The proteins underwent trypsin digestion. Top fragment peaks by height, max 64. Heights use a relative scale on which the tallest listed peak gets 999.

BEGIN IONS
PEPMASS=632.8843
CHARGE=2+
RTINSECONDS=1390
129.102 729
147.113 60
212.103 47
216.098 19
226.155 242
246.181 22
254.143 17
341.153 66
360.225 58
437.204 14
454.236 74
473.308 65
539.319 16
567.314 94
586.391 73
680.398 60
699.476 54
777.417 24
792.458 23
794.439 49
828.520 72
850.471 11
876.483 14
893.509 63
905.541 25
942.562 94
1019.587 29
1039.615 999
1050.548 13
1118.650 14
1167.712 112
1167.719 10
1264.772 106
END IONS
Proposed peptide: PKPNELLINVK (prob. 0.50); alternatively PKPNEILINVK (prob. 0.50)
The sequence fits with Ile and with Leu.
Explained peaks for the leading candidate:
ion	m/z
y1	147.113
y2	246.181
y3	360.225
y4	473.308
y5	586.391
y6	699.476
y7	828.520
y8	942.562
y9	1039.615
y10	1167.712
b2	226.155
b7	792.458
b8	905.541
b9	1019.587
b10	1118.650
y1-H2O	129.102
int(PN)	212.103
int(PNELL)	567.314
int(PNELLI)	680.398